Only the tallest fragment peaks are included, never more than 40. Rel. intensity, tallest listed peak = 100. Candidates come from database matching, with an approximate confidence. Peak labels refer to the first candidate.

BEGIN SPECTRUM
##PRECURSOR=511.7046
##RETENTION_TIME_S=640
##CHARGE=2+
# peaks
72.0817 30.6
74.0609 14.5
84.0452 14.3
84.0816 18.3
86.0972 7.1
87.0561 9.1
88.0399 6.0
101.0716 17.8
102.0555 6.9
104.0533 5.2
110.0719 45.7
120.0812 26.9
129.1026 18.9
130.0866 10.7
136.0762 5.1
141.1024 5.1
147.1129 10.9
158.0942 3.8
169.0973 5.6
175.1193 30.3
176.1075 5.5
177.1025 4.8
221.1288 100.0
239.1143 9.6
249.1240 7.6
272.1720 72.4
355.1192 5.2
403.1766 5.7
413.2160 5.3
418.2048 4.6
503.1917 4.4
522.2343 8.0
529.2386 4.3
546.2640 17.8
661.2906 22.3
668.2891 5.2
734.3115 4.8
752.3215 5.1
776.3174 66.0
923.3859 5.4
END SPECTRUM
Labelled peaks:
84.0452	E-H2O immonium
84.0816	K-NH3 immonium
87.0561	N immonium
88.0399	D immonium
102.0555	E immonium
110.0719	H immonium
129.1026	y1-H2O
130.0866	y1-NH3
136.0762	Y immonium
147.1129	y1
355.1192	b3
403.1766	y6++
503.1917	precursor-NH3++
668.2891	y5
Proposed peptide: C(cam)GHYDNEK 60%
Measured neutral mass: 1021.395 Da

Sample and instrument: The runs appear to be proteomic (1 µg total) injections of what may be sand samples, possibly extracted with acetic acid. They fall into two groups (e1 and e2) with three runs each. The sample was digested using trypsin. Fragmentation was carried out by HCD.